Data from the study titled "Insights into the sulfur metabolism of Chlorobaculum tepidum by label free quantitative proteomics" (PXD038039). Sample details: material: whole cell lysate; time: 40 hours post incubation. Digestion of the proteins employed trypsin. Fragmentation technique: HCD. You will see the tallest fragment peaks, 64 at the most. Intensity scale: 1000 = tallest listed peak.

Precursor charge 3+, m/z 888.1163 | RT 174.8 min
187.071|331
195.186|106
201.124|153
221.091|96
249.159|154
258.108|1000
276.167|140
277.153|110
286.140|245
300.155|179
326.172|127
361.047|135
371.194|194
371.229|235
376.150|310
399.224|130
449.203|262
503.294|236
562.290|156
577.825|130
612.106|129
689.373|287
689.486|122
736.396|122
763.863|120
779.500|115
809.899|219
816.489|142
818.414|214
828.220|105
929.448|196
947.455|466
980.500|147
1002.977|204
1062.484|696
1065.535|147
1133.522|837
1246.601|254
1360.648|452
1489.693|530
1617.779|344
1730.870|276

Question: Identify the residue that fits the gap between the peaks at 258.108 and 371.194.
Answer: They sit 113.086 apart, and that matches leucine or isoleucine (L/I) (residue mass 113.084).

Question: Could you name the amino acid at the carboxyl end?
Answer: Residue: arginine (R).

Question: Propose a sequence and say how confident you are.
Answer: AGELYGLDILKENLADEEWNITR
Confidence: firm, 99%

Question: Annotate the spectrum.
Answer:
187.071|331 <internal-GE>
195.186|106 <n/a>
201.124|153 <n/a>
221.091|96 <internal-YG>
249.159|154 <internal-LY-28>
258.108|1000 <b3>
276.167|140 <y2>
277.153|110 <internal-LY>
286.140|245 <internal-GLD>
300.155|179 <internal-GEL>
326.172|127 <n/a>
361.047|135 <n/a>
371.194|194 <b4>
371.229|235 <internal-LKE>
376.150|310 <n/a>
399.224|130 <internal-GLDI>
449.203|262 <internal-YGLD>
503.294|236 <y4>
562.290|156 <n/a>
577.825|130 <n/a>
612.106|129 <n/a>
689.373|287 <y5>
689.486|122 <n/a>
736.396|122 <n/a>
763.863|120 <n/a>
779.500|115 <n/a>
809.899|219 <n/a>
816.489|142 <n/a>
818.414|214 <y6>
828.220|105 <n/a>
929.448|196 <y7-18>
947.455|466 <y7>
980.500|147 <n/a>
1002.977|204 <n/a>
1062.484|696 <y8>
1065.535|147 <n/a>
1133.522|837 <y9>
1246.601|254 <y10>
1360.648|452 <y11>
1489.693|530 <y12>
1617.779|344 <y13>
1730.870|276 <y14>

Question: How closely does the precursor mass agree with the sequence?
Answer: Against the calculated m/z of 888.1168, the error is -0.6 ppm.